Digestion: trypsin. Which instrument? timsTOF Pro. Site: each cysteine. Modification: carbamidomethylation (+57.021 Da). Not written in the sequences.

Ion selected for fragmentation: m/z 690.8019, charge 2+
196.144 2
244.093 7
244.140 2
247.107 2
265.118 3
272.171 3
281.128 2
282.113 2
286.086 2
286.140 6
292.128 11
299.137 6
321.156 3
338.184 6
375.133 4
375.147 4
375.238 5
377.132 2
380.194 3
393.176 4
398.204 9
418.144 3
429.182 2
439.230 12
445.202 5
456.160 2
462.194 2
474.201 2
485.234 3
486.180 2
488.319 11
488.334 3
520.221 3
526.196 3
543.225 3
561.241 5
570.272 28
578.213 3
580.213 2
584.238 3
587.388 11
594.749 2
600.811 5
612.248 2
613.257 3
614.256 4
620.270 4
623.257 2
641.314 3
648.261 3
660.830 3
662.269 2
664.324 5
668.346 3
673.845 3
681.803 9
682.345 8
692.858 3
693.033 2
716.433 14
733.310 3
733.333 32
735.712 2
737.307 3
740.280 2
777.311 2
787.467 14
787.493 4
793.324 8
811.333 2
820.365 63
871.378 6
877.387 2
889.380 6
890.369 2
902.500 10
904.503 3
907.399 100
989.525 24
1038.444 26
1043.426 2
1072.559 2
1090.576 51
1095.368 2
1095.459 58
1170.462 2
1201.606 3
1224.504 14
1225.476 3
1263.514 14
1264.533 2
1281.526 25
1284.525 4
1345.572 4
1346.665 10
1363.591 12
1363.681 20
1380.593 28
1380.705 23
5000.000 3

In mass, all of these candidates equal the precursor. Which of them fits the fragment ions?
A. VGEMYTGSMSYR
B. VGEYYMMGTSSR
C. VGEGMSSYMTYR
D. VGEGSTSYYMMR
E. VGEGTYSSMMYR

Answer: C
Counting the matched b and y ions gives 6 for A, 4 for B, 16 for C, 5 for D and 7 for E.

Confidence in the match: high
Identified fragments:
| m/z | ion |
|---|---|
| 244.093 | int GEG |
| 247.107 | int TY-H2O |
| 265.118 | int TY |
| 286.140 | b3 |
| 321.156 | y2-NH3 |
| 338.184 | y2 |
| 375.133 | int GEGM |
| 439.230 | y3 |
| 445.202 | y7-H2O++ |
| 474.201 | b5 |
| 543.225 | b6-H2O |
| 561.241 | b6 |
| 570.272 | y4 |
| 620.270 | a7 |
| 648.261 | b7 |
| 681.803 | precursor-H2O++ |
| 733.333 | y5 |
| 793.324 | b8-H2O |
| 811.333 | b8 |
| 820.365 | y6 |
| 889.380 | y7-H2O |
| 890.369 | y7-NH3 |
| 907.399 | y7 |
| 1038.444 | y8 |
| 1043.426 | b10 |
| 1095.459 | y9 |
| 1224.504 | y10 |
| 1263.514 | y11-H2O |
| 1281.526 | y11 |
| 1380.593 | precursor |